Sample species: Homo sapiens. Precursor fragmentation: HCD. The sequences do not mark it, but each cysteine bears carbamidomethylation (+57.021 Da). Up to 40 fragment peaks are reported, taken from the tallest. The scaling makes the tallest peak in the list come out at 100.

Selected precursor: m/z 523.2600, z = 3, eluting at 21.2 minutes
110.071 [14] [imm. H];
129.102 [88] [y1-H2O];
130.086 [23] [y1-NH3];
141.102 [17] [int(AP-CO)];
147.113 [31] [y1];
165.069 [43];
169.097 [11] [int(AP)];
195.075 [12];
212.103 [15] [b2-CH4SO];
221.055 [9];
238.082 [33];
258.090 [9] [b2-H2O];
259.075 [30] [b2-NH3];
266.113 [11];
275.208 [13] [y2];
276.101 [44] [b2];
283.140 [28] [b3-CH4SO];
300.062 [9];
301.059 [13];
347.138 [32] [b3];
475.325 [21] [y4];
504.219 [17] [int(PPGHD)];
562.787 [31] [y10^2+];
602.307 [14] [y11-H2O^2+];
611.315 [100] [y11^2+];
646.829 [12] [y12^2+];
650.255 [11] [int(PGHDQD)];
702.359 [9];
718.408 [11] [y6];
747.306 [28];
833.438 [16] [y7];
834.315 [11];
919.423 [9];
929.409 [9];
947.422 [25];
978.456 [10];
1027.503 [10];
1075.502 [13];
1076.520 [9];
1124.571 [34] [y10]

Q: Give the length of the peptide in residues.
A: A total of 14 residues.

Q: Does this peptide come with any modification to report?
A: Yes. Mods: oxidation on M1.

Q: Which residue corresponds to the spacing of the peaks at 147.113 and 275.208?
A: Delta = 128.095; match: lysine (K) (residue mass 128.095).

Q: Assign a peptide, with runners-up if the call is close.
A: {"M(ox)QAPPGHDQDSLKK": "90%"}

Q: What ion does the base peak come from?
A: It is y11^2+ at m/z 611.315: the last 11 residues (PPGHDQDSLKK), charge 2+.